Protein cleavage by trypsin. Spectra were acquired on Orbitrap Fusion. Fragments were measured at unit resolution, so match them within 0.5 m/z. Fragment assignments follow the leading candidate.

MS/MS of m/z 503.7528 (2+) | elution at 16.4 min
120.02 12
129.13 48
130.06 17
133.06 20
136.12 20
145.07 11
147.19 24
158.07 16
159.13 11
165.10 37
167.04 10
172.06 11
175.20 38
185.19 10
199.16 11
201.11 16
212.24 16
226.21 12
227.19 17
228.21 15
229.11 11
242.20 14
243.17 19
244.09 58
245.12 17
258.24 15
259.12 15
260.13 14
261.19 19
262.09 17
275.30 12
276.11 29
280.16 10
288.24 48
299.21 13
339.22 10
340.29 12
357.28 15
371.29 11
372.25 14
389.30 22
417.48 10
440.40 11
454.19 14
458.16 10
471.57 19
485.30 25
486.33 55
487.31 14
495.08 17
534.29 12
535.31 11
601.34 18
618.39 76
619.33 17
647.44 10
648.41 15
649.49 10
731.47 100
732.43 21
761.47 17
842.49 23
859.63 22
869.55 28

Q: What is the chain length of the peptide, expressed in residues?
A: Its length is 8 residues.

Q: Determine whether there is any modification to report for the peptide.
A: Yes, modified as follows: oxidation on M1.

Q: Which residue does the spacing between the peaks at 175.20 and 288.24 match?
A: The gap equals 113.04 and corresponds to leucine or isoleucine (L/I), which has a residue mass of 113.08.

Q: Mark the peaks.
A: y1 +R at 175.20; y2 +L at 288.24; y5 +NSE at 618.39; y6 +L at 731.47; y7 +Q at 859.63; b2 +M[Oxidation]Q at 276.11; b3 +L at 389.30; y5-NH3 at 601.34; y7-NH3 at 842.49; b2-H2O at 258.24; b2-NH3 at 259.12; b3-H2O at 371.29; b3-NH3 at 372.25; b4-H2O at 485.30; a1 at 120.02; p-H2O(2+) at 495.08; y5+i at 619.33; y6+i at 732.43

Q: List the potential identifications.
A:
  M[Oxidation]QLNSELR 99%

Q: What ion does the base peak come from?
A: m/z 731.47 is labelled y6, which refers to the last 6 residues (LNSELR), charge 1+.